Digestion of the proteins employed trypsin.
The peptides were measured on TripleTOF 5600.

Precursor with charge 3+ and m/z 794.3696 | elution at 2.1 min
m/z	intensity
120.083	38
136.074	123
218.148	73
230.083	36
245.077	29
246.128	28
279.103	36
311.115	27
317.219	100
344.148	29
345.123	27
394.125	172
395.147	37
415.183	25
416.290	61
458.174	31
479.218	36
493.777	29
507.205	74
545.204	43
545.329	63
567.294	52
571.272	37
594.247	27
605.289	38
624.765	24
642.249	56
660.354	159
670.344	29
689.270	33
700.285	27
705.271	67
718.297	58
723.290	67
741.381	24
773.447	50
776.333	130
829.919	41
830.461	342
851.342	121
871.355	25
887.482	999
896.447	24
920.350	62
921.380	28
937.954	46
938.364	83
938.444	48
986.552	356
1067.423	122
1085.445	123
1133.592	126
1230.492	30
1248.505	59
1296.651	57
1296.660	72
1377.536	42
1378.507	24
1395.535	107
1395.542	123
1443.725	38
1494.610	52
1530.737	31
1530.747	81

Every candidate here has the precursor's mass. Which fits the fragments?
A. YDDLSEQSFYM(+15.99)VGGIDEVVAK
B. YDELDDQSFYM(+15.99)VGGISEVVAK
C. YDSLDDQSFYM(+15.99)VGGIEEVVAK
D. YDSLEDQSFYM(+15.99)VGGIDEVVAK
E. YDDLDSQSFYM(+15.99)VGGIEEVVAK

A

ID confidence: secure
Peak labels: F immonium = 120.083; Y immonium = 136.074; y2 = 218.148; int(DE) = 245.077; b2 = 279.103; y3 = 317.219; int(DDL) = 344.148; b3 = 394.125; int(GIDE) = 415.183; y4 = 416.290; int(FYM(+15.99)) = 458.174; y10++ = 493.777; b4 = 507.205; int(SFYM(+15.99)) = 545.204; y5 = 545.329; y11++ = 567.294; b5 = 594.247; y6 = 660.354; b6-H2O = 705.271; b6 = 723.290; y7 = 773.447; y15++ = 829.919; y8 = 830.461; b7 = 851.342; y9 = 887.482; b8-H2O = 920.350; y17++ = 937.954; b8 = 938.364; y10 = 986.552; b9-H2O = 1067.423; b9 = 1085.445; y11 = 1133.592; b10-H2O = 1230.492; b10 = 1248.505; y12 = 1296.651; b11-H2O = 1377.536; b11-NH3 = 1378.507; b11 = 1395.542; y13 = 1443.725; b12 = 1494.610; y14 = 1530.747